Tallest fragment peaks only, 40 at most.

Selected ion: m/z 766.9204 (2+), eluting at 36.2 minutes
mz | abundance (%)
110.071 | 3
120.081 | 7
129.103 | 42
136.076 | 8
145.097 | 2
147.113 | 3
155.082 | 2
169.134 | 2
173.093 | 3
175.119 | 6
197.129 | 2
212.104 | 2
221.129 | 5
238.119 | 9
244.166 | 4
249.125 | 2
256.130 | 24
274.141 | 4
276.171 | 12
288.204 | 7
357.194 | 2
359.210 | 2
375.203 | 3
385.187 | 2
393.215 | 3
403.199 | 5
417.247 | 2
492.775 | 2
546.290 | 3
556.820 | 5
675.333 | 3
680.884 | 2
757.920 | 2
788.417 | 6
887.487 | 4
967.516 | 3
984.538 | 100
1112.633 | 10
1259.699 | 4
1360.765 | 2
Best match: ATTFKPVLEEELR (99%)
Modified residues: none | Mass error: +1.1 ppm | Matched intensity: 73% | Residues whose order the peaks leave open: A1-T2
Fragment matches:
- 120.081: Imm-F
- 145.097: a2
- 155.082: b2-H2O
- 169.134: int. PV-CO
- 173.093: b2
- 175.119: y1
- 197.129: int. PV
- 221.129: int. TF-CO
- 249.125: int. TF
- 256.130: b3-H2O
- 274.141: b3
- 276.171: int. FK
- 288.204: y2
- 403.199: b4-H2O
- 417.247: y3
- 492.775: y8^2
- 546.290: y4
- 556.820: y9^2
- 675.333: y5
- 680.884: y11^2
- 757.920: p-H2O^2
- 788.417: y6
- 887.487: y7
- 967.516: y8-NH3
- 984.538: y8
- 1112.633: y9
- 1259.699: y10

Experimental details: The proteins underwent trypsin digestion. The fragments were produced by HCD.